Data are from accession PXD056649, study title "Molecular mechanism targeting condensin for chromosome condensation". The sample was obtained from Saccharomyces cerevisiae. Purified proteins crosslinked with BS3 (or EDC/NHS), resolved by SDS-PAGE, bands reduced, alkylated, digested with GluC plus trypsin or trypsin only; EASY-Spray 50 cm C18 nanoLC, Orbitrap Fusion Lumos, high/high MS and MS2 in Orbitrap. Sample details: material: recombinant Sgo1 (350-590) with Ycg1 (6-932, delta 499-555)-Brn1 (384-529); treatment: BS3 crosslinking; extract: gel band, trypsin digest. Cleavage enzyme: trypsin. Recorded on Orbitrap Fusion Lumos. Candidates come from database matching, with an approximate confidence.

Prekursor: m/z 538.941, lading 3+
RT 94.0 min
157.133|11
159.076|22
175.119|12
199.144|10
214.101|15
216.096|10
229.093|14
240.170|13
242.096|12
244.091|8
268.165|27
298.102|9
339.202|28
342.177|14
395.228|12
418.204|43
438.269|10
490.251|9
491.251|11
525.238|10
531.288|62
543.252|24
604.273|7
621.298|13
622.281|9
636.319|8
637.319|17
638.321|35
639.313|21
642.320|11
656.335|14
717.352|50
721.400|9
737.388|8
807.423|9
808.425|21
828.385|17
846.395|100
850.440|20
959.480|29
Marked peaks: y1 +R (175.12), y3 +NE (418.20), y4 +I (531.29), y5 +E[+57.0215] (717.35), y6 +E (846.40), y7 +I (959.48), y10++ +NSL (637.32), b2 +NN (229.09), b3 +L (342.18), b5 +NS (543.25), b6 +L (656.34), y6-H2O (828.39), b5-H2O (525.24), b6-H2O (638.32), b6-NH3 (639.31), NE-CO internal (216.10), NE internal (244.09)
ID: NNLNSLIEE[+57.0215]INER [0.85]; or NNLNSLIE[+57.0215]EINER [0.05]
The peaks do not settle the modification site.
Modified residues: carbamidomethylation on E9 | Calculated monoisotopic mass: 1613.8009 Da | Share of listed intensity explained: 61% | Backbone bonds with an ion: 9 of 12 | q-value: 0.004 | Observed mass: 1613.801 Da